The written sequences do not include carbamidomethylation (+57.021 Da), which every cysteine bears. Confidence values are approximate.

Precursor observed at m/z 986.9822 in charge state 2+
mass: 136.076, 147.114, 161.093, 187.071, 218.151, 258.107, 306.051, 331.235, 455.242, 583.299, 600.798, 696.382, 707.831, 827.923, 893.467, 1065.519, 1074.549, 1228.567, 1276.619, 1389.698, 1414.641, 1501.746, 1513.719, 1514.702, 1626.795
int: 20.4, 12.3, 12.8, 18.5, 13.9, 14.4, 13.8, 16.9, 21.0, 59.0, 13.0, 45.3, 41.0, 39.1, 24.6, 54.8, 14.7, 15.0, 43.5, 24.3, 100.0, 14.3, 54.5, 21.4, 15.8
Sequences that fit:
1. SLALHLEEN[+0.9840]GYADVIGEAA (prob. 85%)
Mods: deamidation on N9 | Explained intensity: 51% | Bond coverage: 7 of 18 | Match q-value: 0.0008 | Organism: Brucella abortus | Order not shown by the fragments: S1-E8, N9-G10, A12-D13, G16-E17
Explained peaks: 1414.641 (b13), 1065.519 (b10), 1513.719 (b14), 707.831 (b13 2+), 893.467 (b8), 136.076 (Y immonium), 187.071 (internal-AD), 1626.795 (b15), 1228.567 (b11), 258.107 (internal-GEA), 161.093 (y2)

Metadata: Sample origin: Brucella abortus. Recorded for this sample: strain: 104-M; material: cells. Protein cleavage by trypsin. MS/MS acquired on Q Exactive.